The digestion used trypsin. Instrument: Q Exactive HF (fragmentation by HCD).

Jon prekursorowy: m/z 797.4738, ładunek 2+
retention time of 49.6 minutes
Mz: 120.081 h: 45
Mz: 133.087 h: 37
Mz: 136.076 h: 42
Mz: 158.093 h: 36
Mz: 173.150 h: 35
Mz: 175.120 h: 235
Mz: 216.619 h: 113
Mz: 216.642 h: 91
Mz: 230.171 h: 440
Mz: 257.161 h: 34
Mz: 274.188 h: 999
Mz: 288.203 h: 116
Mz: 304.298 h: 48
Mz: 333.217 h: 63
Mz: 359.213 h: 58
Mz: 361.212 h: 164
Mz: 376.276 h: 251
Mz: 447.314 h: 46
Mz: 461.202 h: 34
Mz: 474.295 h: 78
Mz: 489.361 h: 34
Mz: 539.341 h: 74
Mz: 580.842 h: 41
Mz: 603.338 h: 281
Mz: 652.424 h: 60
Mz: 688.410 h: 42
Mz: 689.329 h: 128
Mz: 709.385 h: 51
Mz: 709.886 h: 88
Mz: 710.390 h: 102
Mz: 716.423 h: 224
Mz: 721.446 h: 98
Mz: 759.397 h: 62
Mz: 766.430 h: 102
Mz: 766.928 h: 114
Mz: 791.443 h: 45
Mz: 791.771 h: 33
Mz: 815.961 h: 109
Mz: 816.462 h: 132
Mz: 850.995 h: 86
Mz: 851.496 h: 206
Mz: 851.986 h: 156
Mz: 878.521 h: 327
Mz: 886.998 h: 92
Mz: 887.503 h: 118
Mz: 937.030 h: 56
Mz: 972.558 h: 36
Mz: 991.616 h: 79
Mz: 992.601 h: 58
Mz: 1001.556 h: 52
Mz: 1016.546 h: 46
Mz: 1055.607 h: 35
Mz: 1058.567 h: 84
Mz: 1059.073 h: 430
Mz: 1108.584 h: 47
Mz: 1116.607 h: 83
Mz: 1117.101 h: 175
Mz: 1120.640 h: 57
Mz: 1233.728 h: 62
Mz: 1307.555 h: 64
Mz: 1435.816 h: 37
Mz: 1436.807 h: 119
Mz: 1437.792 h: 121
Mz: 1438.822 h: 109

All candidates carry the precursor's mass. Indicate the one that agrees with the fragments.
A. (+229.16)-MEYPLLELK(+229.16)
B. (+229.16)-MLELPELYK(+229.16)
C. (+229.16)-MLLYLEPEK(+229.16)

B; (+229.16)-MLELPELYK(+229.16). b and y ions matched: 4 for A, 11 for B and 5 for C.

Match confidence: 99%
Ions assigned: 136.076 = Y immonium, 230.171 = tag ion, 333.217 = a1, 361.212 = b1, 376.276 = y1, 474.295 = b2, 539.341 = y2, 603.338 = b3, 652.424 = y3, 716.423 = b4, 878.521 = y5, 1055.607 = b7, 1120.640 = y7, 1233.728 = y8